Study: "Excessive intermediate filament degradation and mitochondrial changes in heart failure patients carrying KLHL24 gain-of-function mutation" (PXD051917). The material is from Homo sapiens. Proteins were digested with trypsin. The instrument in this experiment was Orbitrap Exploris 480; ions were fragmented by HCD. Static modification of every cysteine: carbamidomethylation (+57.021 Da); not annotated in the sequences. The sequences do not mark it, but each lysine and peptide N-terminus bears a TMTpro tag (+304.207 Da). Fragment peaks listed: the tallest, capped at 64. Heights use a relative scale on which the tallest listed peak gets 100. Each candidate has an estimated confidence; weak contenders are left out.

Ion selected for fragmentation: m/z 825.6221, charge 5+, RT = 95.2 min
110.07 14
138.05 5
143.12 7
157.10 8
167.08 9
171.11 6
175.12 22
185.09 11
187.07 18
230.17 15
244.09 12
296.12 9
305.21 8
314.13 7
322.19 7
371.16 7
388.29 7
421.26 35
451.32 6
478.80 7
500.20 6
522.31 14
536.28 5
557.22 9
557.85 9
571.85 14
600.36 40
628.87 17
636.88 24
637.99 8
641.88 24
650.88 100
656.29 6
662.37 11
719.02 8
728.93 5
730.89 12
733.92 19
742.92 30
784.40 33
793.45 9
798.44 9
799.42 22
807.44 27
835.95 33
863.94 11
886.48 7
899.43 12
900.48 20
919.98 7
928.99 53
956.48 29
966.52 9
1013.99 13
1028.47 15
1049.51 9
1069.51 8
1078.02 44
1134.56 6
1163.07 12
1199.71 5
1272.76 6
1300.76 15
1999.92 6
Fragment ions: 175.12 y1 +R, 322.19 y2 +F, 421.26 y3 +V, 536.28 y4 +D, 784.40 y6 +TF, 899.43 y7 +D, 1028.47 y8 +E, 730.89 y9++ +K, 799.42 y10++ +H, 863.94 y11++ +E, 956.48 y13++ +GQ, 637.99 y13+++, 1013.99 y14++ +D, 1049.51 y15++ +A, 1078.02 y16++ +G, 719.02 y16+++, 1134.56 y17++ +L, 1163.07 y18++ +G, 478.80 b6++, 522.31 b7++ +S, 571.85 b8++ +V, 1199.71 b9 +G, 600.36 b9++, 1300.76 b10 +T, 650.88 b10++, 742.92 b12++ +PS, 807.44 b13++ +E, 835.95 b14++ +G, 900.48 b15++ +E, 928.99 b16++ +G, 1069.51 y16-NH3++, 641.88 b10-H2O++, 733.92 b12-H2O++, 798.44 b13-H2O++, 919.98 b16-H2O++, 1272.76 a10, 143.12 int. GL-CO, 157.10 int. VG, 167.08 int. PS-H2O, 171.11 int. GL, 185.09 int. PS, 187.07 int. EG, 244.09 int. GEG, 296.12 int. PSE-H2O, 314.13 int. PSE, 371.16 int. PSEG, 500.20 int. PSEGE, 557.22 int. PSEGEG, 110.07 H immonium, 305.21 intact tag
Candidates:
#1 GIREPVSVGTPSEGEGLGADGQEHKEDTFDVFR - 99%
Modified residues: only the fixed ones
Error: -0.1 ppm
Matched intensity: 86%
Organism: Homo sapiens
Neutral mass: 4123.074 Da
Order not fixed by the main ion series: G1-V6, P11-S12, G21-Q22, T28-F29